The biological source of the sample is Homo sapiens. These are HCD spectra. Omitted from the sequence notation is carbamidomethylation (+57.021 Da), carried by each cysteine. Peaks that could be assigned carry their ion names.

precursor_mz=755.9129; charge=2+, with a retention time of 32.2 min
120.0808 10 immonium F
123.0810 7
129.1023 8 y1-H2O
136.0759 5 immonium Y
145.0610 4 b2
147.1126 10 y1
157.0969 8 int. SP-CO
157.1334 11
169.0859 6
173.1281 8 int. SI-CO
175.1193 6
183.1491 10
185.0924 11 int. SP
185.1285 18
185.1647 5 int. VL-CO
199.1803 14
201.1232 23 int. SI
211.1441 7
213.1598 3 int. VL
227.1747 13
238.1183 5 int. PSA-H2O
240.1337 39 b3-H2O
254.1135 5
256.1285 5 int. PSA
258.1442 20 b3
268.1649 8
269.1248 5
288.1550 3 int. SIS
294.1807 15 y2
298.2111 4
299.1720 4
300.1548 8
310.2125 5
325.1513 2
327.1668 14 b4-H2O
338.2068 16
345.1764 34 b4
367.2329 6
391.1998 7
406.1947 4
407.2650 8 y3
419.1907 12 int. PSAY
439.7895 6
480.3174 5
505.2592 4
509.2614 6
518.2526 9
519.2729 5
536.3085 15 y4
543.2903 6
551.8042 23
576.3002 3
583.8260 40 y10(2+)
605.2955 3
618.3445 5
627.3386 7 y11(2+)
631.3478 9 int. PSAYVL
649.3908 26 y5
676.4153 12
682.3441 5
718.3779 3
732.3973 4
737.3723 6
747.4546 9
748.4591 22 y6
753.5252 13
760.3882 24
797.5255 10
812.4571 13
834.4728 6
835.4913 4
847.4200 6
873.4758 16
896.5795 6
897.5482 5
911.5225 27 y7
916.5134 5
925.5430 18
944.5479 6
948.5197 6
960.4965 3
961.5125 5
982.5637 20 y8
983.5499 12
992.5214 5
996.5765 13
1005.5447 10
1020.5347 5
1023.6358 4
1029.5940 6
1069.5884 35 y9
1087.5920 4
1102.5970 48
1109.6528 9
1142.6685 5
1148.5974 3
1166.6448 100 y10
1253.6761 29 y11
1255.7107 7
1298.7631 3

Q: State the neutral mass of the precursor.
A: In daltons, 1509.811, from (m/z − 1.00728) × 2.

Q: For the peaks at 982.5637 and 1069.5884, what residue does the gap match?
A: The match is serine (S): gap 87.0247, residue mass 87.0320.

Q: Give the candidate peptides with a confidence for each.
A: GSISPSAYVLEIFK
Assignment confidence: near certain, 99%

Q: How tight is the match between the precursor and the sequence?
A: From the calculated m/z, 755.9112, an error of +2.2 ppm follows.

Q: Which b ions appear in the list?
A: b2, b3 and b4.